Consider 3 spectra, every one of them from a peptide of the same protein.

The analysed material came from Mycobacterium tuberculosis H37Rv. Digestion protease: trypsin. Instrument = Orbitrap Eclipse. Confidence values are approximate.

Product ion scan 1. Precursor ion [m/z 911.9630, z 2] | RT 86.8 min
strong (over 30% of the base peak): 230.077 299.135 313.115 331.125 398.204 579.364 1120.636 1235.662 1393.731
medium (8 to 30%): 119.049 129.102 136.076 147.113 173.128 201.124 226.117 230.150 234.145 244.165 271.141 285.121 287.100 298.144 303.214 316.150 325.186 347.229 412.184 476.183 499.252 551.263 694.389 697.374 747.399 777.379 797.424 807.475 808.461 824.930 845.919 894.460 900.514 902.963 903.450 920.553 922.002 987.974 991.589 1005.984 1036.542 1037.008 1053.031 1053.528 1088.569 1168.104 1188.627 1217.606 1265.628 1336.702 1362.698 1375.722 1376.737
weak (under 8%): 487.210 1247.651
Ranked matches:
* DNTVGTDEALLDIYRK [99%]
Peak identities:
  129.102 y1-H2O
  136.076 immonium Y
  147.113 y1
  173.128 internal TV-CO
  201.124 internal TV
  230.077 b2
  303.214 y2
  313.115 b3-H2O
  331.125 b3
  412.184 b4-H2O
  487.210 b5
  579.364 y4
  694.389 y5
  697.374 y12²⁺
  797.424 y14²⁺
  807.475 y6
  902.963 precursor-H2O²⁺
  903.450 precursor-NH3²⁺
  920.553 y7
  991.589 y8
  1120.636 y9
  1235.662 y10
  1336.702 y11
  1375.722 y12-H2O
  1376.737 y12-H2O M+1
  1393.731 y12

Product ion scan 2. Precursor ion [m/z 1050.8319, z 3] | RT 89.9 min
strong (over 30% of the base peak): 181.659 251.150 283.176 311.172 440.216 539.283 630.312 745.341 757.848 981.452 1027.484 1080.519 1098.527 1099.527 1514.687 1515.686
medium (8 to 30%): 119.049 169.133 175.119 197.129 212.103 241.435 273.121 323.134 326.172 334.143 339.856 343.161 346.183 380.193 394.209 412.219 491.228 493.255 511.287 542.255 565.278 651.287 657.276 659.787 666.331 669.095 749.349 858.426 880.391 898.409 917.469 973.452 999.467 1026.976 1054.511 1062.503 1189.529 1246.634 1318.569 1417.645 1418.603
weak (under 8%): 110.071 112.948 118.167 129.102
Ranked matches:
* LHEGQTTMTVPGGVEVPVETDDIDHFGNR [99%]
Peak identities:
  110.071 immonium H
  169.133 internal VP-CO
  175.119 y1
  197.129 internal VP
  212.103 internal PGG
  251.150 b2
  311.172 internal VPGG
  326.172 internal EVP
  334.143 internal TTM
  343.161 internal GGVE
  346.183 y3
  380.193 b3
  440.216 internal PGGVE
  491.228 b9-H2O²⁺
  493.255 y4
  539.283 internal PGGVEV
  565.278 b5
  630.312 y5
  657.276 internal PVETDD
  659.787 y11²⁺
  666.331 b6
  745.341 y6
  749.349 b7-H2O
  757.848 y13²⁺
  858.426 y7
  880.391 b8-H2O
  898.409 b8
  973.452 y8
  981.452 b9-H2O
  999.467 b9
  1026.976 y19²⁺
  1080.519 b10-H2O
  1098.527 b10
  1099.527 b10 M+1
  1189.529 y10
  1318.569 y11
  1417.645 y12
  1514.687 y13
  1515.686 y13 M+1

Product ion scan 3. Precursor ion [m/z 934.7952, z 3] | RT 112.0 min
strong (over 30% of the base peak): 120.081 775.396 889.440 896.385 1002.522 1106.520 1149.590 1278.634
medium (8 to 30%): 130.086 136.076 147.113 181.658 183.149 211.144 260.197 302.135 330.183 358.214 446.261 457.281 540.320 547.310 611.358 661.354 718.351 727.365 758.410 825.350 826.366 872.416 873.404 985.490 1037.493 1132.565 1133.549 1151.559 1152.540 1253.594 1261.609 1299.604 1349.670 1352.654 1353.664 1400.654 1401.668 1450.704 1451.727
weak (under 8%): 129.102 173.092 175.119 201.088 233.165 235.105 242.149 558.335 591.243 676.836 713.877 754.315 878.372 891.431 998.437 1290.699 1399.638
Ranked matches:
* DKDMTYAAPLFVTAEFINNNTGEIK [99%]
Peak identities:
  120.081 immonium F
  129.102 y1-H2O
  130.086 y1-NH3
  136.076 immonium Y
  147.113 y1
  173.092 internal TA
  183.149 internal PL-CO
  201.088 internal AE
  211.144 internal PL
  260.197 y2
  302.135 internal TAE
  358.214 internal PLF
  446.261 y4
  457.281 internal PLFV
  547.310 y5
  591.243 b5
  661.354 y6
  676.836 b12²⁺
  718.351 b13-H2O²⁺
  727.365 b13²⁺
  754.315 b6
  775.396 y7
  825.350 b7
  872.416 y8-NH3
  878.372 b8-H2O
  889.440 y8
  896.385 b8
  985.490 y9-NH3
  1002.522 y9
  1106.520 b10
  1132.565 y10-NH3
  1149.590 y10
  1253.594 b11
  1261.609 y11-NH3
  1278.634 y11
  1349.670 y12
  1352.654 b12
  1353.664 b12 M+1
  1450.704 y13

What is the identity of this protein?
DNA-directed RNA polymerase subunit beta (rpoB, P9WGY9).

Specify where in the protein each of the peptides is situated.
DKDMTYAAPLFVTAEFINNNTGEIK (124-148), DNTVGTDEALLDIYRK (265-280), LHEGQTTMTVPGGVEVPVETDDIDHFGNR (348-376).

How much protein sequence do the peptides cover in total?
Covered: 70 of 1178 residues = 6%.